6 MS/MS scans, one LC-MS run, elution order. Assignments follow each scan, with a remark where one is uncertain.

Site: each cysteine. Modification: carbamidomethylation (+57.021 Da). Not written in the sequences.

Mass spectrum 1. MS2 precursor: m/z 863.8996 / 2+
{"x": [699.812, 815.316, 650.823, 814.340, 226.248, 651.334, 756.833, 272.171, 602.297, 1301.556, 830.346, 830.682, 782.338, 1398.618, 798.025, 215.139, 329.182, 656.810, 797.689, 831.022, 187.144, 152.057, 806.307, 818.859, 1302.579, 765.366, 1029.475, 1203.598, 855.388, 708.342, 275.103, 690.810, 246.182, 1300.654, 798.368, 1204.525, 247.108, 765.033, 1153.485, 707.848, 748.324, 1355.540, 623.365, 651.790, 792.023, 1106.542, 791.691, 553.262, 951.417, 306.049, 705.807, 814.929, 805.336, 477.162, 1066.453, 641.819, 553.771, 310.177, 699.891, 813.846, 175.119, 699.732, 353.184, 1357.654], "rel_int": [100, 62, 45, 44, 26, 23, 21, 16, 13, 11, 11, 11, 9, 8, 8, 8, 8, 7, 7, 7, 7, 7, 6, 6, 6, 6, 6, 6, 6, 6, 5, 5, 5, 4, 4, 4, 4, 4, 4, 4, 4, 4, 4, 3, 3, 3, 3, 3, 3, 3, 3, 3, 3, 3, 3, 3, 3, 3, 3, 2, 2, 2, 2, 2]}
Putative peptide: TLNPPPSQQTSHS(ph)PR (0.70); TLNPPPSQQTS(ph)HSPR (0.15); TLNPPPSQQT(ph)SHSPR (0.05)
These differ only in where the modification sits.
Fragment ions for the first candidate: y12^2 (699.812), y12-98^2 (650.823), y13^2 (756.833), y2 (272.171), y11-98^2 (602.297), y11 (1301.556), y12 (1398.618), b2 (215.139), b3 (329.182), a2 (187.144), prec-17^2 (855.388), y12-18^2 (690.810), y13-98^2 (707.848), y13-17^2 (748.324), y10-98 (1106.542), y10-98^2 (553.771), y1 (175.119), b13-98 (1357.654)

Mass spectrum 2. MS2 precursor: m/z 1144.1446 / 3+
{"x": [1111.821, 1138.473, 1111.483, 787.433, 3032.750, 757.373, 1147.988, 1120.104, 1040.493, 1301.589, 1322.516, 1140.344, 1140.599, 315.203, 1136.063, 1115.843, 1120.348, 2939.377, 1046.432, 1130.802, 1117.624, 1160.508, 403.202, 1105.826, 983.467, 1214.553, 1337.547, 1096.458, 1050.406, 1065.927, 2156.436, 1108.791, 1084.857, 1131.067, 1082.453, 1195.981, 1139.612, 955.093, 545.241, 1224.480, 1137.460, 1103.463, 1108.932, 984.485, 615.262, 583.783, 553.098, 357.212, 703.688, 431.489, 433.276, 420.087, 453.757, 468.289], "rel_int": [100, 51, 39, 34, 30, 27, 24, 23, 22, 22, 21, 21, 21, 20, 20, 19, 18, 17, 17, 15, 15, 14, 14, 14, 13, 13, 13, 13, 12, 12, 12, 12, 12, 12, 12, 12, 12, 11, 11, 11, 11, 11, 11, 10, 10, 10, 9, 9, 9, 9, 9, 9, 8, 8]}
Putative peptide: KVESSQKPESDSEGES(ph)ESESSSGPEPESEPAK (0.25); KVESSQKPESDSEGESES(ph)ESSSGPEPESEPAK (0.20); KVESSQKPES(ph)DSEGESESESSSGPEPESEPAK (0.20); KVESSQKPESDS(ph)EGESESESSSGPEPESEPAK (0.20)
These differ only in where the modification sits.
Fragment ions for the first candidate: prec-98^3 isotope (1111.821), prec-17^3 (1138.473), prec-98^3 (1111.483), b7 (787.433), y7 (757.373), y10 (1040.493), y13 (1301.589), y25^2 (1322.516), y3 (315.203), y9 (983.467), y12 (1214.553), b25^2 (1337.547), b22^2 (1195.981), b23^2 (1224.480), b21-98^2 (1103.463), b20^2 (1108.932), b3 (357.212)

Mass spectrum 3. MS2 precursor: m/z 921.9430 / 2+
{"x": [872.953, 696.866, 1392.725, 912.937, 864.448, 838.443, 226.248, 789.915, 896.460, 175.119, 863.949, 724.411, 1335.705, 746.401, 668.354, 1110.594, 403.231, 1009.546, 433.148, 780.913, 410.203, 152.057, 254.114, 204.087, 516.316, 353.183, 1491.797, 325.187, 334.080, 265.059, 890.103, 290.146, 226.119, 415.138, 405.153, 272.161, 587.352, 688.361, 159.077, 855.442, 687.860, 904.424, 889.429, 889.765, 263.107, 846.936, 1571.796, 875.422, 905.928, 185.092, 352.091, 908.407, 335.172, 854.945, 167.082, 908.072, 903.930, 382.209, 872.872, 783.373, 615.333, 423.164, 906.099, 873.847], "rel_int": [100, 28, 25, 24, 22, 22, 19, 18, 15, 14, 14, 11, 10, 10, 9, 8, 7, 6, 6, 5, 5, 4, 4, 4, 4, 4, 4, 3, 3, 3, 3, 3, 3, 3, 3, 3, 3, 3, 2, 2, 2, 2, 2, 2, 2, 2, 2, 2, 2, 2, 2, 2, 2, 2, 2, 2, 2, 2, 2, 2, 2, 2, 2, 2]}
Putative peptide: S(ph)PSVGPQTLGDHAILDR (0.98)
Modifications: phosphorylation on S1
Precursor error: +2.3 ppm
Bond coverage: 14 of 16
Fragment ions: prec-98^2 (872.953), y13^2 (696.866), y13 (1392.725), prec-18^2 (912.937), y16^2 (838.443), y15^2 (789.915), y8 (896.460), y1 (175.119), y6 (724.411), y12 (1335.705), y14^2 (746.401), y12^2 (668.354), y10 (1110.594), y3 (403.231), y9 (1009.546), b4-18 (433.148), y15-18^2 (780.913), b5-98 (410.203), b3-98 (254.114), y4 (516.316), b4-98 (353.183), y14 (1491.797), b3-18 (334.080), b2 (265.059), y2 (290.146), int. PQ (226.119), int. TLG (272.161), y5 (587.352), y13-18^2 isotope (688.361), y13-18^2 (687.860), int. PS (185.092), b3 (352.091), b2-98 (167.082), int. VGPQ (382.209)

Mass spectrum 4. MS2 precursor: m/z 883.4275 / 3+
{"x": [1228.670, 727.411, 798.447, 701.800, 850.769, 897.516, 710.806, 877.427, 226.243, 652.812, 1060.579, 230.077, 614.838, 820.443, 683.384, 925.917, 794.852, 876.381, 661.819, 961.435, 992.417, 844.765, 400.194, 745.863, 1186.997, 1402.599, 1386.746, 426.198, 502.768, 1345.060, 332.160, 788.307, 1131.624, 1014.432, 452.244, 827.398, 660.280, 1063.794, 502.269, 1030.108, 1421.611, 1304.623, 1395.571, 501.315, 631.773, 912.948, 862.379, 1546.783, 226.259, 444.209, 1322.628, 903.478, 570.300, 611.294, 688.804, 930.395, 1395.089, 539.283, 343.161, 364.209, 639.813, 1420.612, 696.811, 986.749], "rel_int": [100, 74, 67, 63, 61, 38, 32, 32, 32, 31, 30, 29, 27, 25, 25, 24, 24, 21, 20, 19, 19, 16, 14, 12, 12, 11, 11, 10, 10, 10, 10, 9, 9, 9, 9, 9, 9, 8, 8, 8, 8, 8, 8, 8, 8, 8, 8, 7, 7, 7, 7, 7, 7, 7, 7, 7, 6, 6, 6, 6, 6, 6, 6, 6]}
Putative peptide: RQDGLLHT(ph)TCGTPAYVAPEVINR (0.95)
Modifications: phosphorylation on T8
Precursor error: +1.1 ppm
Bond coverage: 13 of 22
Fragment ions: y11 (1228.670), y6 (727.411), y7 (798.447), b12-18^2 (701.800), prec-98^3 (850.769), y8 (897.516), b12^2 (710.806), prec-18^3 (877.427), y9 (1060.579), y11^2 (614.838), b7 (820.443), b6 (683.384), b16^2 (925.917), b14^2 (794.852), b15^2 (876.381), b12-98^2 (661.819), b17^2 (961.435), b3 (400.194), b14-98^2 (745.863), b12-18 (1402.599), y13 (1386.746), b9-98^2 (502.768), int. PAY (332.160), y10 (1131.624), b8-98^2 (452.244), b15-98^2 (827.398), b11^2 (660.280), int. PAYVA (502.269), b12 isotope (1421.611), y4 (501.315), b10^2 (631.773), b12-98 (1322.628), b8-98 (903.478), b5 (570.300), b11-98^2 (611.294), y6^2 (364.209), b12 (1420.612)

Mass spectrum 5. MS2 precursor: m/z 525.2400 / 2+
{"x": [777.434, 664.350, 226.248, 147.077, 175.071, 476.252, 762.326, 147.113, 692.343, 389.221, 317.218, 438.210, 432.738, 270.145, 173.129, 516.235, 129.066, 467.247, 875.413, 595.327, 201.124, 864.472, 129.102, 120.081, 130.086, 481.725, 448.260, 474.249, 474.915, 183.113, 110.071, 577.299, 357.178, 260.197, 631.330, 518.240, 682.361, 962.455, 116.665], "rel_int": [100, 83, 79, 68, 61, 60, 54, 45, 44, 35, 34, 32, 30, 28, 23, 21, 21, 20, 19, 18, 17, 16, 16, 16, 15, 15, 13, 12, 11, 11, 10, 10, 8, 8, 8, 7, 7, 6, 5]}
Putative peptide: SSLS(ph)FMGIK (0.99)
Modifications: phosphorylation on S4
Precursor error: -0.9 ppm
Bond coverage: 8 of 8
Fragment ions: y7-98 (777.434), y6-98 (664.350), a2 (147.077), b2 (175.071), prec-98^2 (476.252), y6 (762.326), y1 (147.113), y7-98^2 (389.221), y3 (317.218), y7^2 (438.210), y8-98^2 (432.738), b3-18 (270.145), int. SL-28 (173.129), prec-18^2 (516.235), y7 (875.413), y5 (595.327), int. SL (201.124), y8-98 (864.472), y1-18 (129.102), Imm-F (120.081), y1-17 (130.086), y8^2 (481.725), y4 (448.260), int. SL-18 (183.113), b4-98 (357.178), y2 (260.197)

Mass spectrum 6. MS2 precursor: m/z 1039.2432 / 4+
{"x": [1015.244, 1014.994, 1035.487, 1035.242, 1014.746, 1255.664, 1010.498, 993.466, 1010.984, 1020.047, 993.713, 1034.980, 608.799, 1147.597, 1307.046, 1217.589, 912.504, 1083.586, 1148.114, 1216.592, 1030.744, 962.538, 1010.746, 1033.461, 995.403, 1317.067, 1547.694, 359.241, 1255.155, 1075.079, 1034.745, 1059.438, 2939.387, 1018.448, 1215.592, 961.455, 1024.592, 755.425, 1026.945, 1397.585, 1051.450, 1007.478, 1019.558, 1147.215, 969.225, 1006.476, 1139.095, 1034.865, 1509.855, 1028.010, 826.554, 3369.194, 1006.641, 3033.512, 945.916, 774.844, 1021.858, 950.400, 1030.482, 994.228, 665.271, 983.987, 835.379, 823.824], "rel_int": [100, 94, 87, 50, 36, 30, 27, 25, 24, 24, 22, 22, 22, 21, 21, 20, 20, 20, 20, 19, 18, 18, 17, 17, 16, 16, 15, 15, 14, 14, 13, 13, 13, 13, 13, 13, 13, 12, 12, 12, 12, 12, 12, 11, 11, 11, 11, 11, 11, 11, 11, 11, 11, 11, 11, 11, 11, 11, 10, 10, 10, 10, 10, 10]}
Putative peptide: S(ph)PSQVHHYGNNNTESQQQDVSNLSTSAAEHQILILAR (0.50)
Fragment ions: prec-98^4 2nd isotope (1015.244), prec-98^4 isotope (1014.994), prec-98^4 (1014.746), y23^2 isotope (1255.664), prec-17^4 (1034.980), y21^2 (1147.597), y17^2 (912.504), y20^2 (1083.586), y3 (359.241), y23^2 (1255.155), y20-17^2 (1075.079), prec-18^4 (1034.745), y14^2 (755.425), y19^2 (1019.558), y21-17^2 (1139.095), y14 (1509.855), y7 (826.554), b17-98^2 (945.916)

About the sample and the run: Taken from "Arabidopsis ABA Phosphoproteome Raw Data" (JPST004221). organism=Arabidopsis thaliana. The study tracks how the Arabidopsis phosphoproteome responds to abscisic acid over time in shoots and roots. Two-week-old wild-type Col-0 seedlings were treated with 50 µM ABA for 0, 15, 30 and 90 min, with three independent biological replicates per condition. Recorded for this sample: strain: Col-0; genotype: wild type; material: shoot; treatment: abscisic acid (ABA); dose: 50 µM; time: 90 min; extract: phosphopeptide enrichment (HAMMOC). The proteins underwent trypsin digestion. Spectra were acquired by HCD fragmentation; the instrument was Q Exactive.